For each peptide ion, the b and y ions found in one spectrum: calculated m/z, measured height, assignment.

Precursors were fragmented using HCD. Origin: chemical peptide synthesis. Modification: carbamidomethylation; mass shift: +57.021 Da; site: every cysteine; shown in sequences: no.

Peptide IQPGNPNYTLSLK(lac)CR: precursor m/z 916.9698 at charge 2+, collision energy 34
175.119 84 y1
242.150 100 b2
396.224 10 b4
1494.737 36 y12

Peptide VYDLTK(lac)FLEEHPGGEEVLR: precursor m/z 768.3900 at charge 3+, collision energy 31
175.119 30 y1
263.139 17 b2
288.203 4 y2
378.166 45 b3
387.271 6 y3
470.245 8 b7++
491.250 4 b4
497.259 15 y9++
516.314 2 y4
561.781 5 y10++
592.298 3 b5
682.844 11 y12++
756.378 27 y13++
759.400 22 y7
856.436 100 y14++
856.452 100 y8
906.960 12 y15++
939.482 10 b7
993.511 7 y9
1021.015 21 y17++
1102.547 5 y18++
1122.554 15 y10
1251.596 12 y11
1364.680 9 y12
1511.749 8 y13
1711.865 2 y14

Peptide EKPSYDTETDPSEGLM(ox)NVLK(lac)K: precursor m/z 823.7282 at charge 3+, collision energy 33
147.113 59 y1
258.145 17 b2
347.229 100 y2
355.198 7 b3
410.733 5 y6++
442.230 10 b4
460.313 76 y3
467.276 3 y7++
559.381 25 y4
605.293 11 b5
652.350 47 y11++
673.424 53 y5
709.863 3 y12++
720.320 14 b6
768.820 5 b14++
820.460 63 y6
821.368 7 b7
933.544 12 y7
950.410 13 b8
990.565 82 y8
1005.436 7 b18++
1051.458 11 b9
1119.608 31 y9
1166.485 91 b10
1206.640 33 y10
1303.693 41 y11
1350.570 8 b12
1536.634 6 b14

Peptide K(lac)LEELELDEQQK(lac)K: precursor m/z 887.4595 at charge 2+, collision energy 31
147.113 36 y1
314.207 100 b2
347.229 40 y2
443.250 85 b3
464.255 1 b7++
475.287 19 y3
572.293 34 b4
603.346 19 y4
666.338 6 y10++
685.377 18 b5
732.389 42 y5
814.407 23 b12++
814.419 23 b6
847.416 61 y6
960.500 55 y7
1089.542 77 y8
1202.626 44 y9
1299.631 4 b10
1331.669 33 y10
1427.690 2 b11
1460.712 62 y11
1573.796 12 y12

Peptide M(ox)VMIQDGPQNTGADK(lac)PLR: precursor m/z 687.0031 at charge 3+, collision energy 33
175.119 45 y1
247.111 47 b2
288.203 9 y2
378.152 61 b3
385.256 50 y3
491.236 14 b4
585.372 62 y4
619.294 7 b5
700.399 43 y5
734.321 6 b6
771.436 28 y6
791.343 13 b7
828.457 100 y7
929.505 34 y8
1043.548 43 y9
1171.607 8 y10

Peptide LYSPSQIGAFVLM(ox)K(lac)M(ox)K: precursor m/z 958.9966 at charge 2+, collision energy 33
147.113 7 y1
277.155 45 b2
294.148 23 y2
364.187 19 b3
461.239 10 b4
494.264 27 y3
641.300 34 y4
676.330 10 b6
754.384 32 y5
777.407 15 y13++
812.426 7 b14++
820.923 5 y14++
853.452 17 y6
1000.521 15 y7
1071.558 16 y8
1128.579 100 y9
1241.663 34 y10
1369.722 5 y11
1456.754 8 y12
1553.807 8 y13
1640.839 6 y14

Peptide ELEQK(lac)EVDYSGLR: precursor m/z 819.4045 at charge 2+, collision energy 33
175.119 20 y1
243.134 21 b2
288.203 7 y2
345.224 12 y3
372.177 3 b3
432.257 25 y4
500.235 2 b4
569.791 3 y9++
595.320 62 y5
633.820 2 y10++
700.351 6 b5
710.347 68 y6
809.415 58 y7
938.458 100 y8
1138.574 62 y9
1266.632 21 y10
1395.675 14 y11

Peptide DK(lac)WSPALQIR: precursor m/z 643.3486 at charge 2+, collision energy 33
175.119 11 y1
288.203 4 y2
316.150 58 b2
349.221 6 y6++
416.262 6 y3
502.230 17 b3
529.346 5 y4
589.262 7 b4
600.383 5 y5
697.436 85 y6
757.352 1 b6
784.468 85 y7
870.436 1 b7
970.547 100 y8
998.494 1 b8

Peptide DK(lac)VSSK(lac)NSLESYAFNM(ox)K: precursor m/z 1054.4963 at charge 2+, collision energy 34
147.113 6 y1
294.148 12 y2
316.150 100 b2
408.191 21 y3
415.219 46 b3
502.251 5 b4
555.260 15 y4
589.283 5 b5
626.297 20 y5
789.360 7 y6
876.392 15 y7
1005.435 14 y8
1205.551 8 y10
1319.594 7 y11
1693.774 6 y14

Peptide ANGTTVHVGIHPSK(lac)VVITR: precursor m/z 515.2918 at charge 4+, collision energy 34
175.119 29 y1
186.087 21 b2
243.109 3 b3
244.663 2 y4++
276.167 15 y2
389.251 38 y3
394.255 2 y6++
486.298 82 y8++
488.319 42 y4
505.632 26 y13+++
538.654 3 y14+++
554.827 12 y9++
572.337 7 y15+++
587.388 31 y5
606.019 3 y16+++
625.027 12 y17+++
636.328 4 b13++
639.880 24 y11++
663.041 5 y18+++
689.414 36 y12++
757.944 62 y13++
780.400 2 b8
787.504 22 y6
807.478 9 y14++
858.002 12 y15++
874.536 32 y7
971.588 100 y8
1108.647 15 y9
1221.731 2 y10
1278.753 14 y11
1377.821 3 y12

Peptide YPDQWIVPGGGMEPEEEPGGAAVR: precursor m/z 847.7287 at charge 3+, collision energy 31
175.119 14 y1
261.123 1 b2
265.656 1 y6++
274.187 4 y2
314.182 23 y7++
345.224 5 y3
376.150 1 b3
416.262 1 y4
443.225 1 y9++
473.283 5 y5
504.209 5 b4
530.305 6 y6
556.273 36 y11++
627.357 100 y7
690.288 7 b5
743.336 1 y15++
756.400 13 y8
803.372 15 b6
820.373 19 y17++
869.907 4 y18++
885.442 33 y9
902.441 32 b7
1014.485 10 y10
1056.515 1 b9
1111.538 78 y11
1113.536 12 b10
1170.558 17 b11
1240.580 6 y12
1301.598 5 b12
1371.621 1 y13
1430.641 6 b13
1542.685 1 y16

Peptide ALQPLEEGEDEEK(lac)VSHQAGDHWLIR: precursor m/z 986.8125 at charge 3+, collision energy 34
175.119 57 y1
185.128 40 b2
288.203 15 y2
313.187 27 b3
401.287 14 y3
523.324 3 b5
587.366 17 y4
616.818 7 y10++
660.334 6 y11++
709.868 5 y12++
724.425 100 y5
809.926 6 y13++
839.452 5 y6
874.447 8 y14++
896.474 19 y7
938.969 19 y15++
967.511 43 y8
996.463 15 b17++
996.482 15 y16++
1061.003 5 y17++
1089.514 45 y18++
1095.569 36 y9
1154.035 27 y19++
1218.557 25 y20++
1232.628 25 y10
1275.099 21 y21++
1319.660 68 y11
1323.625 61 y22++
1340.585 4 b12
1418.729 19 y12
1618.845 7 y13
1747.887 4 y14
1876.930 4 y15

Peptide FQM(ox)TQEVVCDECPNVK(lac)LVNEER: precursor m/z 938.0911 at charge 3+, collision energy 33
175.119 32 y1
276.134 14 b2
304.162 18 y2
423.170 9 b3
433.204 9 y3
547.247 46 y4
635.344 22 y10++
646.315 54 y5
652.276 9 b5
759.400 68 y6
781.319 24 b6
880.387 21 b7
959.516 80 y7
979.455 11 b8
1058.584 25 y8
1172.627 10 y9
1190.535 8 b19++
1269.680 100 y10

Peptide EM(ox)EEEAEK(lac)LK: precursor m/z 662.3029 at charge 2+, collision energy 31
147.113 100 y1
260.197 38 y2
277.085 62 b2
330.700 1 y5++
406.128 28 b3
460.313 48 y3
524.264 2 y8++
532.708 2 b8++
589.356 36 y4
660.393 54 y5
789.435 67 y6
918.478 38 y7
1047.520 52 y8
1064.409 2 b8